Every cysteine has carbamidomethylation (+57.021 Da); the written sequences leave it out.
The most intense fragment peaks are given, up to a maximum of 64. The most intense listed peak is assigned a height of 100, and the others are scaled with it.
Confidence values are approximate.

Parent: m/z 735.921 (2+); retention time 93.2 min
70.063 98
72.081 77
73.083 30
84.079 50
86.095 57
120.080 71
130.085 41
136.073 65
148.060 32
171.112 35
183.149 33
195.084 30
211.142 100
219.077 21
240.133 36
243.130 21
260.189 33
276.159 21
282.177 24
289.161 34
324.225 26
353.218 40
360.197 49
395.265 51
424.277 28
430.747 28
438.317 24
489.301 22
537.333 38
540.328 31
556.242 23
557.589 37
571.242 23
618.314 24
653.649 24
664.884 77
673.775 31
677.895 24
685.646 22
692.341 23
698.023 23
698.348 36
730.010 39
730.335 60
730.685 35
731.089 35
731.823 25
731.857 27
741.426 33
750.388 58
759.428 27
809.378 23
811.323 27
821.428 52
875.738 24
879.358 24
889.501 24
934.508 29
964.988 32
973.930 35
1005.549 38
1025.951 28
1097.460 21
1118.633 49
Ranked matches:
#1 AAPLIALANYIANR: high
Mods: none | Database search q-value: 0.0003
Interpreted peaks: P immonium = 70.063, y12++ = 664.884, y6 = 750.388, L/I immonium = 86.095, y7 = 821.428, internal-APLI = 395.265, y3 = 360.197, y10 = 1118.633, b4 = 353.218, y9 = 1005.549, b6 = 537.333, b3 = 240.133, y2 = 289.161, y8 = 934.508, internal-PLI = 324.225

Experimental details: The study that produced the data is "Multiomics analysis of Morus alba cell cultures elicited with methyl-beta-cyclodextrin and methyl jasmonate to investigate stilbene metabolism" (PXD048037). The sample was prepared from Morus alba. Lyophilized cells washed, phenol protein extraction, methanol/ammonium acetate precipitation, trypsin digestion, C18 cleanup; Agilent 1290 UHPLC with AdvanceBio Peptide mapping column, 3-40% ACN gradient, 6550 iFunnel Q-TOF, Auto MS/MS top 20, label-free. The sample: material: suspension culture cells; extract: total protein, phenol extraction, tryptic digest. Proteins were proteolysed with trypsin. Acquisition: CID on 6550 iFunnel Q-TOF LC/MS.